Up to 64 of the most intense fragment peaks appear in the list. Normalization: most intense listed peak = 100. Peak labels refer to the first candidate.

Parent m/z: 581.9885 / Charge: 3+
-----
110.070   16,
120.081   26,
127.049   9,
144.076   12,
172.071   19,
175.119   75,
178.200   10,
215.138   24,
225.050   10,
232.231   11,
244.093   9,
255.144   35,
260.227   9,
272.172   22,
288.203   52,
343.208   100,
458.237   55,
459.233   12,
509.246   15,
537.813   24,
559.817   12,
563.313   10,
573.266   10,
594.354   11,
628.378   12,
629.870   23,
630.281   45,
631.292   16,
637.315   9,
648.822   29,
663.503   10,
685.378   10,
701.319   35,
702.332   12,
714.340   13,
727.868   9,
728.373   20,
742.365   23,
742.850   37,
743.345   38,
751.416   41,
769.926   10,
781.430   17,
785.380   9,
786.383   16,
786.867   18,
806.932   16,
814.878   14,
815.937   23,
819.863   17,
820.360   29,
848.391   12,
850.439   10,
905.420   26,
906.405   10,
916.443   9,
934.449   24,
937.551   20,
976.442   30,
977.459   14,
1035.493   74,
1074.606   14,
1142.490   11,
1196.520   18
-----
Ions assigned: 110.070 -> imm(H), 175.119 -> y1, 215.138 -> a2, 288.203 -> y2, 537.813 -> y8++, 594.354 -> y9++, 629.870 -> y10++, 751.416 -> y12++, 781.430 -> y6, 806.932 -> y13-H2O++, 815.937 -> y13++, 937.551 -> y7, 1074.606 -> y8
Shortlist:
  LENEALHK[Dimethyl]EIHNLR | 0.90
Mods: dimethylation on K8 | Mass error: +0.5 ppm | Organism: Mus musculus

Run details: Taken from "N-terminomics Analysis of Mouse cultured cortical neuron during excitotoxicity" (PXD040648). Sample origin: Mus musculus. Recorded for this sample: strain: C57BL/6; material: primary cortical neurons (embryonic, 7 days in vitro); medium: neurobasal medium with B27; extract: N-terminal peptide enrichment (TAILS); fraction: fraction 2. Enzymatic digestion was performed using trypsin. MS/MS on LTQ Orbitrap, fragmentation by HCD.